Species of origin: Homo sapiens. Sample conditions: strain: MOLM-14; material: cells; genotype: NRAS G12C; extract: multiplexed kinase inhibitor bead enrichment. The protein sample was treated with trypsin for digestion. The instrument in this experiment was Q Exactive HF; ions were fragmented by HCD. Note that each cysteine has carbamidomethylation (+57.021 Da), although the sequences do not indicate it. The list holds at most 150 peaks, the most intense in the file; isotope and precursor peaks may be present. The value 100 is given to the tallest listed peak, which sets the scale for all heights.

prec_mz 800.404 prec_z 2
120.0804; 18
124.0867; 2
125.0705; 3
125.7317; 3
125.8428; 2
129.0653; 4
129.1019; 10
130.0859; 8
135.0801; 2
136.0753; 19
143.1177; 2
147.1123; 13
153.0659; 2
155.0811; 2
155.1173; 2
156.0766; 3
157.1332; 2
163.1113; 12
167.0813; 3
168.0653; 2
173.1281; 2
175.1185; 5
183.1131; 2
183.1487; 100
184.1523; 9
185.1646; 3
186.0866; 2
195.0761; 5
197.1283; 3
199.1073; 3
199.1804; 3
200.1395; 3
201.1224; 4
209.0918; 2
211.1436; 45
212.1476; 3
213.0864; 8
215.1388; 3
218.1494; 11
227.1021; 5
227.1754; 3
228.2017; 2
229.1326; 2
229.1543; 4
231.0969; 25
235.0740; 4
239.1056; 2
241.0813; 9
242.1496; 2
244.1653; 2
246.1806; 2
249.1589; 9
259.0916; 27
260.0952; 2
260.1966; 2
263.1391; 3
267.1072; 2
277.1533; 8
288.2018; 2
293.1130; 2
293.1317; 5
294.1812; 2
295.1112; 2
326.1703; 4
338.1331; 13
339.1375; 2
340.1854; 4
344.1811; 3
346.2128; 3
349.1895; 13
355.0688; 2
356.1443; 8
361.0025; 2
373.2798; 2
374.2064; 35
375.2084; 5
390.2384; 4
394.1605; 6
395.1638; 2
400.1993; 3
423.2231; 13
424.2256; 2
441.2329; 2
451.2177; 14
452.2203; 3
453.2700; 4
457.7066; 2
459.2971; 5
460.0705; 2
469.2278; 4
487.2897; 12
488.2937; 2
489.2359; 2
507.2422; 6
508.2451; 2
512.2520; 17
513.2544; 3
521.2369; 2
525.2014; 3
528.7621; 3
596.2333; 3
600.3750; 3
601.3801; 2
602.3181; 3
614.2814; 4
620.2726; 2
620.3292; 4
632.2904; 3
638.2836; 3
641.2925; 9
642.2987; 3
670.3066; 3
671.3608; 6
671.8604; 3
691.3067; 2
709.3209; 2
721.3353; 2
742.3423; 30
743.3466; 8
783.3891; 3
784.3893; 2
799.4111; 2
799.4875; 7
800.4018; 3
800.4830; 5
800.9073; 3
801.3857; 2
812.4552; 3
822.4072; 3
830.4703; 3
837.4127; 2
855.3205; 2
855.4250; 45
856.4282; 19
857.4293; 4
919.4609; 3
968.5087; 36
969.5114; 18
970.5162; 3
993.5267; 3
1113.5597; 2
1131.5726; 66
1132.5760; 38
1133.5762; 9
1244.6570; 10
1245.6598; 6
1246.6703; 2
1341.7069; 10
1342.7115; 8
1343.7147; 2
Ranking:
1. EEPIYIITEYMAK | 99%
Molecular formula: C74H114N14O23S
Theoretical neutral mass: 1598.7902 Da
Bond coverage: 11 of 12
Organism: Homo sapiens
Annotated peaks: y1-18 at 129.1019, y1-17 at 130.0859, Y immonium at 136.0753, y1 at 147.1123, internal PI-28 at 183.1487, internal PI-28 isotope at 184.1523, internal IT-18 at 197.1283, internal EP-28 at 199.1073, internal II-28 at 199.1804, y2-18 at 200.1395, y2-17 at 201.1224, internal EP-18 at 209.0918, internal PI at 211.1436, internal PI isotope at 212.1476, internal IT at 215.1388, y2 at 218.1494, internal EP at 227.1021, internal II at 227.1754, a2 at 231.0969, b2-18 at 241.0813, internal IY-28 at 249.1589, b2 at 259.0916, b2 isotope at 260.0952, internal IY at 277.1533, internal EY at 293.1130, internal YM at 295.1112, internal ITE-18 at 326.1703, b3-18 at 338.1331, b3-18 isotope at 339.1375, internal EPI at 340.1854, internal ITE at 344.1811, y3 at 349.1895, b3 at 356.1443, internal PIY at 374.2064, internal PIY isotope at 375.2084, internal IYI at 390.2384, internal TEY at 394.1605, internal TEY isotope at 395.1638, a4 at 441.2329, b4-18 at 451.2177, b4-18 isotope at 452.2203, b4 at 469.2278, internal PIYI at 487.2897, internal PIYI isotope at 488.2937, internal ITEY at 507.2422, internal ITEY isotope at 508.2451, y4 at 512.2520, y4 isotope at 513.2544, internal TEYM at 525.2014, internal PIYII at 600.3750, internal PIYII isotope at 601.3801, b5-18 at 614.2814, b5 at 632.2904, y5 at 641.2925, y5 isotope at 642.2987, y11(2+) at 671.3608, y11(2+) isotope at 671.8604, y6 at 742.3423, y6 isotope at 743.3466, p(2+) at 800.4018, p(2+) isotope at 800.9073, y7-18 at 837.4127, y7 at 855.4250, y7 isotope at 856.4282, y7 2nd isotope at 857.4293, y8 at 968.5087, y8 isotope at 969.5114, y8 2nd isotope at 970.5162, y9-18 at 1113.5597, y9 at 1131.5726, y9 isotope at 1132.5760, y9 2nd isotope at 1133.5762, y10 at 1244.6570, y10 isotope at 1245.6598, y10 2nd isotope at 1246.6703, y11 at 1341.7069, y11 isotope at 1342.7115, y11 2nd isotope at 1343.7147